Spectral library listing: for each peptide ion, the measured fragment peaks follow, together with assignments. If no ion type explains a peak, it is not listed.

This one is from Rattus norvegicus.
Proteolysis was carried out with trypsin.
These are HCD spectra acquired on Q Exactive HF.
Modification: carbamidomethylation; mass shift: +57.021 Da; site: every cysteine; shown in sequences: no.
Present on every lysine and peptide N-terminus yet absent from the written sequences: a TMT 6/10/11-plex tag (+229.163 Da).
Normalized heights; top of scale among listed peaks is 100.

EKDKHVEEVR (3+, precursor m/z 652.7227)
112.087  2 (imm R-NH3)
158.093  2 (y1-NH3)
175.119  11 (y1)
230.170  20 (tag ion)
274.187  13 (y2)
331.218  19 (a1)
359.213  100 (b1)
563.332  4 (y7++)
647.043  2 (precursor-NH3+++)
831.497  3 (b3)
841.987  10 (b8++)
Estimated confidence: 0.99

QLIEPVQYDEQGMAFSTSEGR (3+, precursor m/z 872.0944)
101.071  14 (imm Q)
102.055  6 (imm E)
120.081  8 (imm F)
136.076  20 (imm Y)
169.134  10 (internal PV-CO)
175.119  11 (y1)
197.128  6 (internal PV)
230.171  20 (tag ion)
232.141  14 (y2)
245.077  8 (internal DE)
279.097  7 (internal YD)
325.188  19 (internal PVQ)
358.228  8 (b1)
407.157  6 (internal QYD)
408.140  5 (internal YDE)
448.215  10 (y4)
471.314  16 (b2)
549.265  10 (y5)
584.398  30 (b3)
603.277  6 (internal PVQYD)
636.296  32 (y6)
713.441  100 (b4)
783.364  35 (y7)
854.401  36 (y8)
909.563  36 (b6)
985.440  12 (y9)
1037.622  26 (b7)
1042.465  39 (y10)
1170.521  13 (y11)
1200.679  7 (b8)
1299.563  8 (y12)
1315.709  6 (b9)
1414.589  9 (y13)
1577.664  6 (y14)
Estimated confidence: 0.99

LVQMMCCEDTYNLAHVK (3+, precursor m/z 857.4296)
110.072  32 (imm H)
133.043  18 (imm C(cam))
136.076  33 (imm Y)
230.171  53 (tag ion)
306.706  33 (y3++)
342.224  12 (y4++)
343.256  16 (b1)
376.275  100 (y1)
442.323  19 (b2)
475.345  62 (y2)
570.383  25 (b3)
612.405  68 (y3)
683.442  54 (y4)
701.424  29 (b4)
832.463  40 (b5)
851.753  18 (precursor-NH3+++)
992.495  22 (b6)
Estimated confidence: 0.99

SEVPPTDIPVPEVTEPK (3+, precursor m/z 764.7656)
102.055  6 (imm E)
169.134  15 (internal VP-CO)
197.129  9 (internal VP)
199.108  11 (internal PT)
227.103  38 (internal PE)
230.171  36 (tag ion)
326.172  19 (internal EVP)
376.276  33 (y1)
411.188  25 (internal PPTD)
446.245  10 (b2)
473.330  100 (y2)
514.795  22 (y7++)
524.273  9 (internal PPTDI)
545.314  65 (b3)
556.265  6 (internal PEVTE)
602.371  12 (y3)
703.418  32 (y4)
802.486  14 (y5)
955.495  62 (b7)
1028.586  47 (y7)
1068.580  36 (b8)
1224.698  6 (y9)
1264.700  16 (b10)
Estimated confidence: 0.99